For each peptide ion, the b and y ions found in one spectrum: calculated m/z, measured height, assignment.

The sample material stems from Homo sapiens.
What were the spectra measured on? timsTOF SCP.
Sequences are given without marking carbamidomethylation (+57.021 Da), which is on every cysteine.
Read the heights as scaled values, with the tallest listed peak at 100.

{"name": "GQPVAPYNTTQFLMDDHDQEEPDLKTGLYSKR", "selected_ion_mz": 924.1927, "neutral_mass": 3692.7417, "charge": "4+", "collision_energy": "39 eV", "data": {"283.140": [70, "b3"], "390.246": [100, "y3"], "453.246": [51, "b5"], "476.782": [60, "y8^2"], "533.324": [55, "y9^2"], "713.362": [35, "b7"], "768.407": [92, "y13^2"], "824.462": [24, "y7"], "952.557": [54, "y8"], "958.479": [88, "y16^2"]}}

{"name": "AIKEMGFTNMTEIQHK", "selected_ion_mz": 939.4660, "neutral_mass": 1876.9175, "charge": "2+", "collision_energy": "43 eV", "data": {"284.172": [35, "y2"], "313.223": [23, "b3"], "442.266": [79, "b4"], "525.314": [88, "y4"], "573.307": [100, "b5"], "777.396": [12, "b7"], "1000.488": [14, "y8"], "1224.575": [42, "b11"], "1305.626": [23, "y11"]}}

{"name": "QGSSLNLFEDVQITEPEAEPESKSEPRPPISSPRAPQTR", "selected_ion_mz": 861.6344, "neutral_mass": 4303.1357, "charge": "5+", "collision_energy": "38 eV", "data": {"273.119": [63, "b3"], "360.151": [54, "b4"], "473.235": [66, "b5"], "500.270": [90, "y9^2"], "501.278": [48, "y4"], "572.315": [50, "y5"], "587.278": [70, "b6"], "605.339": [77, "y11^2"], "700.362": [100, "b7"], "780.442": [45, "y14^2"], "847.431": [94, "b8"], "976.473": [11, "b9"], "999.533": [60, "y9"], "1190.569": [49, "b11"]}}

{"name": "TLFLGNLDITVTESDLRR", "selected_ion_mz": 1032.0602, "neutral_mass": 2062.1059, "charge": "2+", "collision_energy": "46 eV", "data": {"331.220": [100, "y2"], "362.207": [58, "b3"], "444.304": [59, "y3"], "646.356": [61, "b6"], "1189.654": [42, "y10"]}}

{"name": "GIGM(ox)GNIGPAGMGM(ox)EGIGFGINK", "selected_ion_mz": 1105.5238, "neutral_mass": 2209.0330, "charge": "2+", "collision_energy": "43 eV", "data": {"375.170": [76, "b4"], "546.234": [63, "b6"], "578.330": [50, "y5"], "635.351": [41, "y6"], "659.318": [53, "b7"], "716.340": [65, "b8"], "884.429": [32, "b10"], "1138.556": [100, "y11"]}}

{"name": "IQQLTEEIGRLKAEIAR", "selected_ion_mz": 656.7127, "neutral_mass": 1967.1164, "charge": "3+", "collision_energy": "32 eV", "data": {"242.150": [67, "b2"], "359.240": [25, "y3"], "370.208": [43, "b3"], "483.293": [48, "b4"], "507.314": [40, "y9^2"], "563.856": [34, "y10^2"], "628.378": [46, "y11^2"], "641.362": [100, "b11^2"], "743.423": [37, "y13^2"], "799.965": [51, "y14^2"], "863.994": [15, "y15^2"], "1168.632": [9, "b10"]}}

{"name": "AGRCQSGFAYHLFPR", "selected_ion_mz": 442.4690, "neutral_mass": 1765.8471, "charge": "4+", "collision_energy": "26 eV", "data": {"272.172": [55, "y2"], "445.198": [90, "b4"], "532.324": [100, "y4"], "669.383": [20, "y5"], "717.310": [59, "b7"]}}

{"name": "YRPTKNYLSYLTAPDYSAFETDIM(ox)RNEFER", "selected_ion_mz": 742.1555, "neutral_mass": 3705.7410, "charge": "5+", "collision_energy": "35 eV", "data": {"451.230": [31, "y3"], "555.772": [74, "y8^2"], "562.298": [42, "b9^2"], "613.285": [45, "y9^2"], "643.830": [47, "b10^2"], "663.809": [73, "y10^2"], "700.372": [97, "b11^2"], "728.330": [75, "y11^2"], "750.896": [8, "b12^2"], "760.410": [17, "b6"], "786.414": [56, "b13^2"], "801.865": [47, "y12^2"], "837.383": [100, "y13^2"], "880.899": [53, "y14^2"], "892.454": [10, "b15^2"], "923.473": [32, "b7"], "1036.557": [19, "b8"]}}

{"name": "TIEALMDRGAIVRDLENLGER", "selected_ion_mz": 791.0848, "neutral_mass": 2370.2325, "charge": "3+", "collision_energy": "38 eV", "data": {"215.139": [72, "b2"], "344.182": [63, "b3"], "361.183": [65, "y3"], "415.219": [64, "b4"], "528.303": [55, "b5"], "586.311": [100, "b11^2"], "588.310": [66, "y5"], "713.895": [61, "b13^2"], "717.353": [48, "y6"], "771.409": [54, "b14^2"], "774.370": [60, "b7"], "799.442": [29, "y14^2"], "830.437": [23, "y7"], "892.472": [95, "b16^2"], "930.471": [56, "b8"], "949.494": [57, "b17^2"], "1099.068": [41, "b20^2"]}}

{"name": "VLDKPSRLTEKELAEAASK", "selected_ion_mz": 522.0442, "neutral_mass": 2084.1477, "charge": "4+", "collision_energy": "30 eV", "data": {"234.145": [27, "y2"], "305.182": [35, "y3"], "376.219": [83, "y4"], "505.262": [100, "y5"], "553.334": [52, "b5"], "576.299": [34, "y6"], "645.351": [70, "y12^2"], "689.383": [39, "y7"], "698.893": [43, "b12^2"], "796.468": [40, "b7"], "815.444": [90, "y15^2"]}}

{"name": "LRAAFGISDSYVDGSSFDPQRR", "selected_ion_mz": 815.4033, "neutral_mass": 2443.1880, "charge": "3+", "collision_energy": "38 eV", "data": {"270.192": [24, "b2"], "278.669": [100, "y4^2"], "453.233": [20, "y7^2"], "466.253": [30, "b9^2"], "496.749": [31, "y8^2"], "525.260": [81, "y9^2"], "556.331": [23, "y4"], "559.335": [9, "b5"], "582.773": [16, "y10^2"], "616.357": [20, "b6"], "671.358": [18, "y5"], "729.441": [18, "b7"], "757.355": [9, "y13^2"], "814.869": [23, "y14^2"], "818.427": [23, "y6"], "858.385": [18, "y15^2"], "914.927": [29, "y16^2"], "931.500": [25, "b9"], "992.491": [11, "y8"], "1016.972": [25, "y18^2"], "1018.532": [9, "b10"], "1049.512": [11, "y9"], "1181.595": [30, "b11"]}}